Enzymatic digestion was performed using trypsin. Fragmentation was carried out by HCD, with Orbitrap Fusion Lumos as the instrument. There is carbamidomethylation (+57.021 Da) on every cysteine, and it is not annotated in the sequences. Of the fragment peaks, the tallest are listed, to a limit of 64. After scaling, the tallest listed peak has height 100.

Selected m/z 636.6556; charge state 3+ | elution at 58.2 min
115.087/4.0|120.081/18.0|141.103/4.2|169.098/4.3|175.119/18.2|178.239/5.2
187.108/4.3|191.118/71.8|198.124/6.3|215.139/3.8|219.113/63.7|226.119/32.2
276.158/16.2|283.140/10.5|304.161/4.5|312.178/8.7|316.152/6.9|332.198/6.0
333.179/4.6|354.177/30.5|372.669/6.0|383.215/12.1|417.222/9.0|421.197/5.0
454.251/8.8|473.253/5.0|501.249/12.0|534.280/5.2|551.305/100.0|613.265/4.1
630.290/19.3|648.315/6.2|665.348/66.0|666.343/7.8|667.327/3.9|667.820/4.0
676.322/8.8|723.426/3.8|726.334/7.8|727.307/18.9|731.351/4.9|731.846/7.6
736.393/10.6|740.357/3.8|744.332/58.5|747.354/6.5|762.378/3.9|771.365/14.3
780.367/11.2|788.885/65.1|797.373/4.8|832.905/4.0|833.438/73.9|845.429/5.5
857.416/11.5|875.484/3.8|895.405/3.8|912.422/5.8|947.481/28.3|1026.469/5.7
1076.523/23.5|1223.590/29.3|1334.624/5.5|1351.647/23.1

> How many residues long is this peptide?
17 residues in total.

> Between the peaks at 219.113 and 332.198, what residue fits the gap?
Between the peaks lies a gap of 113.085, matching leucine or isoleucine (L/I), for which the residue mass is 113.084.

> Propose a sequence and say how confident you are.
AFIPQQFENPANPAAHR - almost certain

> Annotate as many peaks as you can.
y1 175.119; y2 312.178; y3 383.215; y4 454.251; y5 551.305; y5++ 276.158; y6 665.348; y6++ 333.179; y7 736.393; y8 833.438; y8++ 417.222; y9 947.481; y10 1076.523; y11 1223.590; y12 1351.647; y12++ 676.322; y13++ 740.357; y14++ 788.885; y15++ 845.429; b2 219.113; b3 332.198; y5-NH3 534.280; y6-NH3 648.315; y12-NH3 1334.624; y12-H2O++ 667.327; y12-NH3++ 667.820; y13-H2O++ 731.351; y13-NH3++ 731.846; y14-NH3++ 780.367; a2 191.118; internal-PA-CO 141.103; internal-PA 169.098; internal-PQ-CO 198.124; internal-PQ 226.119; internal-NPA 283.140; internal-PQQ 354.177; internal-PQQF 501.249; internal-PQQFE 630.290; internal-PQQFEN 744.332; imm F 120.081

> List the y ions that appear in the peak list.
y1, y2, y3, y4, y5, y6, y7, y8, y9, y10, y11, y12, y13, y14 and y15.

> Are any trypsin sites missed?
Missed cleavages: none.